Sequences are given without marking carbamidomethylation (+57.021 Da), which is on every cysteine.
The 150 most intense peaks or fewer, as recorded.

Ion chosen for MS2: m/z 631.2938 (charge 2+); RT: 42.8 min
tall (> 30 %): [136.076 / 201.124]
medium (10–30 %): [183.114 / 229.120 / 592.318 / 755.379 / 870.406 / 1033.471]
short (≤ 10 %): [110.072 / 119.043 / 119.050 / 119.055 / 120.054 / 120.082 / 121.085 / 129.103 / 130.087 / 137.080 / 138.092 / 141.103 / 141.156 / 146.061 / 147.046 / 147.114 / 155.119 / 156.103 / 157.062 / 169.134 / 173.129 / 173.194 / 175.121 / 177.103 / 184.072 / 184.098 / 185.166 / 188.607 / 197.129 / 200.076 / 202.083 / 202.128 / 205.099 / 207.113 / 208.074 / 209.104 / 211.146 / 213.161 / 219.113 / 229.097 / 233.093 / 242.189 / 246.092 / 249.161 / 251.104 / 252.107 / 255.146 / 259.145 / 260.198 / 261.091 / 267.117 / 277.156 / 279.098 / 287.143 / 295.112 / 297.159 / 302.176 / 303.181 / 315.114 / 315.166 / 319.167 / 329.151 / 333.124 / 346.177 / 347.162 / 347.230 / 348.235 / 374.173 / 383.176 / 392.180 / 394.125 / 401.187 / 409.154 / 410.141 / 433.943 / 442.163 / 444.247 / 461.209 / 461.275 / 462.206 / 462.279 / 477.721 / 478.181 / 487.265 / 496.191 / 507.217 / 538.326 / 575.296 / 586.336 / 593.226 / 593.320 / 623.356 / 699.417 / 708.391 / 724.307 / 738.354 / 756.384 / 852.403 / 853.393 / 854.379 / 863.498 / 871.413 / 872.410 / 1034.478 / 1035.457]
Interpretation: DLYDYMNSLK
Chance of being right: 99%
Chemical formula: C56H84N12O19S
Intensity explained: 78%
Cleavages seen: 8 of 9
Source protein: Endoribonuclease LACTB2 (LACTB2, Q53H82)
Residues: 176-185
Taxon: Homo sapiens
Matched peaks: y1 = 147.114, y2 = 260.198, y3 = 347.230, y4 = 461.275, y5 = 592.318, y6 = 755.379, y7 = 870.406, y8 = 1033.471, b2 = 229.120, b3 = 392.180, y1-H2O = 129.103, y1-NH3 = 130.087, y2-H2O = 242.189, y4-NH3 = 444.247, y6-NH3 = 738.354, y7-H2O = 852.403, b3-H2O = 374.173, a2 = 201.124, internal NS-H2O = 184.072, internal NS = 202.083, internal MN = 246.092, internal LY-CO = 249.161, internal YD-CO = 251.104, internal YM-CO = 267.117, internal LY = 277.156, internal YD = 279.098, internal YM = 295.112, internal NSL-H2O = 297.159, internal MNS-H2O = 315.114, internal NSL = 315.166, internal MNS = 333.124, internal YMN = 409.154, internal DYM = 410.141, internal YDY = 442.163, internal YMNS = 496.191, imm. Y = 136.076, imm. Y 13C = 137.080, a2 13C = 202.128, internal YD-CO 13C = 252.107, y3 13C = 348.235, y4 13C = 462.279, y5 13C = 593.320, y6 13C = 756.384, y7 13C = 871.413, y7 13C2 = 872.410, y8 13C = 1034.478

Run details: The sample was sourced from Homo sapiens. Fragmentation was carried out by HCD.